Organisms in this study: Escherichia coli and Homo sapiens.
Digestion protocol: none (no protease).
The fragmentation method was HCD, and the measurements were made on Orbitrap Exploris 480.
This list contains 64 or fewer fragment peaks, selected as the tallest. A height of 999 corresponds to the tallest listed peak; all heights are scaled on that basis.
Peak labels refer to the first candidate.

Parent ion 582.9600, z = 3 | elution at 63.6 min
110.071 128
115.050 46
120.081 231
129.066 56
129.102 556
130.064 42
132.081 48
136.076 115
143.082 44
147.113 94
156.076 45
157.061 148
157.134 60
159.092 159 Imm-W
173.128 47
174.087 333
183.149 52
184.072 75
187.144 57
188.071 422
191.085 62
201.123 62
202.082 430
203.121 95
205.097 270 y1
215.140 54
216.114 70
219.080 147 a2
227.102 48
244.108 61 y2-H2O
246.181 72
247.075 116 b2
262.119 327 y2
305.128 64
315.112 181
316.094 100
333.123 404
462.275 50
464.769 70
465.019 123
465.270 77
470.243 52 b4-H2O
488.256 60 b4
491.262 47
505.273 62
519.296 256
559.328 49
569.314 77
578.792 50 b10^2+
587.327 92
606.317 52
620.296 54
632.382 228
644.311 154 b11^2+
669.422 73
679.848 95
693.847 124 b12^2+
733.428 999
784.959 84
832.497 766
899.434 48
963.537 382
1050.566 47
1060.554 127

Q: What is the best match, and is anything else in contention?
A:
#1 DMLKQTGRPEMVVGW (0.99)

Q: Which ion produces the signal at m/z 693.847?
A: m/z 693.847: b12^2+, the first 12 residues (DMLKQTGRPEMV), charge 2+.

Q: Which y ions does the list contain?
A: y1 and y2.

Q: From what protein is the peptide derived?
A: 26S proteasome non-ATPase regulatory subunit 14 (PSMD14, O00487, Homo sapiens), residues 97 to 111.